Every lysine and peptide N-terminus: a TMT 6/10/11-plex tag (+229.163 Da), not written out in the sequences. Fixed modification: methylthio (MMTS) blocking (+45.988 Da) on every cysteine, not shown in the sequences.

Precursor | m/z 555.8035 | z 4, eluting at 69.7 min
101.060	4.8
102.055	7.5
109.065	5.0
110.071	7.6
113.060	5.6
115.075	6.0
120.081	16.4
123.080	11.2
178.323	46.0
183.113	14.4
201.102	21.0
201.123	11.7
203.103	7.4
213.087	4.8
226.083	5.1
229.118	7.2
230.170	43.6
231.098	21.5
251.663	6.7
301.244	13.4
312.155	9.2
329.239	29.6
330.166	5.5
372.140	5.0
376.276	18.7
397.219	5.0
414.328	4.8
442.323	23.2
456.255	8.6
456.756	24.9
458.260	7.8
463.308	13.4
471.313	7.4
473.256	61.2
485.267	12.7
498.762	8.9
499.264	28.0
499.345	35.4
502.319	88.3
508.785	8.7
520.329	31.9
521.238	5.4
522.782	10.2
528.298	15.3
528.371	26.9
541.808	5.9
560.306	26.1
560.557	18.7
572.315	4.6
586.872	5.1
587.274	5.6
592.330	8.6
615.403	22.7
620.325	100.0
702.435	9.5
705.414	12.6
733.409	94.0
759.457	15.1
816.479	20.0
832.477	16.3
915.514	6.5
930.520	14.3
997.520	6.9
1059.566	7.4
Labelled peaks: none made
Assignment: none found
Precursor neutral mass: 2219.185 Da

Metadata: Origin (species): Mus musculus. Recorded for this sample: strain: C57BL/6J; material: quadriceps muscle; extract: TiO2 phosphopeptide enrichment (acetyl-lysine flow-through); sex: male; mixed groups: young, aged, aged + Corylin, pooled reference. The proteins were cleaved with trypsin. Analysis was carried out on Orbitrap Fusion Lumos.